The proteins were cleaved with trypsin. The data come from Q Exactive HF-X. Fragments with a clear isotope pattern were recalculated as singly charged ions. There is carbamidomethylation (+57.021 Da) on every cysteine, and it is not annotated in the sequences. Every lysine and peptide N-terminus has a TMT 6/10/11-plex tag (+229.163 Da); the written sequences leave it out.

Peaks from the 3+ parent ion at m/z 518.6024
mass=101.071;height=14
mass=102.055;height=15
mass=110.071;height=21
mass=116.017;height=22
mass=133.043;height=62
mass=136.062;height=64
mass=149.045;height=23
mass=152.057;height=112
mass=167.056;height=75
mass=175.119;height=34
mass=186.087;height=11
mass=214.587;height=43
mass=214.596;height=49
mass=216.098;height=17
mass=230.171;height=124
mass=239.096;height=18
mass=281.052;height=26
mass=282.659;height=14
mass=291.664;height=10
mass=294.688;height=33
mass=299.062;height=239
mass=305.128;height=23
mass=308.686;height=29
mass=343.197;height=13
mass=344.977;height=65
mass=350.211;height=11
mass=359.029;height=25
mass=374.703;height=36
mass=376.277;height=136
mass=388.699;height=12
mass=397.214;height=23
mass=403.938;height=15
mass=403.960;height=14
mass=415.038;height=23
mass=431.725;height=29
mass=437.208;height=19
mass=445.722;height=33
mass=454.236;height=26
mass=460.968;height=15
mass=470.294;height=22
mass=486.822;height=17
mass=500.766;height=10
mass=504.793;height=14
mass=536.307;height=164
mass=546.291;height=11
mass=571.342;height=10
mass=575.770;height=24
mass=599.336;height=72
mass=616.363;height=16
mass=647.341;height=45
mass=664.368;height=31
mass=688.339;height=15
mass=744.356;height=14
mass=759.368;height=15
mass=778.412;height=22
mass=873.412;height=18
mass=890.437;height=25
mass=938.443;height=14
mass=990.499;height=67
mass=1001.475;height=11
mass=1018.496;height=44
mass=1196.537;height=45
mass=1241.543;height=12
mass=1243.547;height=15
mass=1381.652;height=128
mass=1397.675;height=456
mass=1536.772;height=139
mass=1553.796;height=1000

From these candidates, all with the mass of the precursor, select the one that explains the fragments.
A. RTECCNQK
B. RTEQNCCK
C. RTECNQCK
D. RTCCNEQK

Answer: C
Looking at matched b and y ions, we get 6 for A, 6 for B, 11 for C and 3 for D.

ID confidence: 0.99
Annotation:
* 1553.796 = precursor
* 536.307 = y2
* 376.277 = y1
* 230.171 = intact tag
* 599.336 = b3-NH3
* 990.499 = a6
* 133.043 = imm. C(cam)
* 647.341 = y3-NH3
* 1018.496 = b6
* 445.722 = b5^2
* 664.368 = y3
* 308.686 = b3^2
* 890.437 = b5
* 575.770 = y7-H2O^2
* 778.412 = y4
* 470.294 = b2-NH3
* 437.208 = b5-NH3^2
* 873.412 = b5-NH3
* 616.363 = b3
* 102.055 = imm. E
* 759.368 = b4-NH3
* 938.443 = y5
* 101.071 = imm. Q
* 388.699 = b4^2
* 1001.475 = b6-NH3